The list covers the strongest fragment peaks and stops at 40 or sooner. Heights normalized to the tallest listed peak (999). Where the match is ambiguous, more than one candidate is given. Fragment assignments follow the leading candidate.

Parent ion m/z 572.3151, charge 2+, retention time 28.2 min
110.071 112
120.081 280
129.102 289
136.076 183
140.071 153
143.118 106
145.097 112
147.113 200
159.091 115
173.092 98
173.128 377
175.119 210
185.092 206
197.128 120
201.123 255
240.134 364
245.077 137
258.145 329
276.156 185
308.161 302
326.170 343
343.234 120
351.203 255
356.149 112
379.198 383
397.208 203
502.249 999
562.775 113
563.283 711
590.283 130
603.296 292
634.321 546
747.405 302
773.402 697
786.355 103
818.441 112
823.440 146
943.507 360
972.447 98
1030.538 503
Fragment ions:
| m/z | ion |
|---|---|
| 129.102 | y1-H2O |
| 147.113 | y1 |
| 173.128 | a2 |
| 201.123 | b2 |
| 240.134 | b3-H2O |
| 258.145 | b3 |
| 276.156 | y2 |
| 502.249 | y4 |
| 603.296 | y5 |
| 773.402 | y7 |
| 943.507 | y9 |
| 1030.538 | y10 |
Proposed peptide: ISGLGLTPEEK - confident, 99%
Modifications: none | Monoisotopic mass: 1142.6183 Da | Error: -2.3 ppm | Bonds covered: 8 of 10 | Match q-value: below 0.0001 | From protein: Apoptosis-inducing factor 1, mitochondrial (AIFM1, A0AAA9SP56) | Location: 99-109 | Species: Bos taurus | Precursor neutral mass: 1142.616 Da | Residues the ladder does not order: G5-L6, P8-E9

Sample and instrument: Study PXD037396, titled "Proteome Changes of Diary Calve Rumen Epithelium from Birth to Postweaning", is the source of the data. Species of origin: Bos taurus. Conditions of this sample: strain: Holstein; material: rumen epithelium. Digestion protease: trypsin. Fragment spectra were generated by HCD and measured on Q Exactive HF.